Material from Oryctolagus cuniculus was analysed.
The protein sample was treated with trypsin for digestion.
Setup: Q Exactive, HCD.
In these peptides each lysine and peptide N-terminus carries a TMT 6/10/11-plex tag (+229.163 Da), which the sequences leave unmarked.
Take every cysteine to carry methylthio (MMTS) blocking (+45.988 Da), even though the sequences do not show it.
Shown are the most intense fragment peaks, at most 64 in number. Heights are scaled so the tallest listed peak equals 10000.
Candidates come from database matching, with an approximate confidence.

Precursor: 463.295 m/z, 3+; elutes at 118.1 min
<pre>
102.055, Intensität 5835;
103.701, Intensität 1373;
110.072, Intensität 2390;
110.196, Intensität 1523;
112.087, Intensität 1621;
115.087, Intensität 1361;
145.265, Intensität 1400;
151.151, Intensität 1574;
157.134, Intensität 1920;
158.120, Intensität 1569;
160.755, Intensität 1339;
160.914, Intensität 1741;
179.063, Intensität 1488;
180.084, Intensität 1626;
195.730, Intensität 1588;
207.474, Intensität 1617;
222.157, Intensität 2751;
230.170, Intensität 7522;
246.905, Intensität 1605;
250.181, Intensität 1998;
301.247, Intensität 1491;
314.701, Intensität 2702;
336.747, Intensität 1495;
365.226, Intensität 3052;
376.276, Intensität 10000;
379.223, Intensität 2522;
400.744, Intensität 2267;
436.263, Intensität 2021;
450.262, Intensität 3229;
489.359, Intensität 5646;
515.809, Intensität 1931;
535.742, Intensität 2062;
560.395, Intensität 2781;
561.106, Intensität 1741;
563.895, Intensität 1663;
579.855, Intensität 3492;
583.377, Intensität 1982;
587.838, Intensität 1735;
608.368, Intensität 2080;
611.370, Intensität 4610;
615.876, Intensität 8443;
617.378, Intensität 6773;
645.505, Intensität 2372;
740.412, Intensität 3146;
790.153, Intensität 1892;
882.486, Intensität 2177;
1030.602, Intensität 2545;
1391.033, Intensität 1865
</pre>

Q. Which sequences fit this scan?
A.
1) LREEAALK (firm, 99%)

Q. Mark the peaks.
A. y1 376.276, y2 489.359, y3 560.395, b2 2+ 250.181, b3 2+ 314.701, b4 2+ 379.223, b6 2+ 450.262, b3-NH3 611.370, b4-NH3 740.412, b6-NH3 882.486, imm(E) 102.055, imm(R-NH3) 112.087, tag ion 230.170

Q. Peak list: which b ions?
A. b2, b3, b4 and b6.

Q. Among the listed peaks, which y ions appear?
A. y1, y2 and y3.

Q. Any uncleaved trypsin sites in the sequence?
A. 1 altogether: after R2.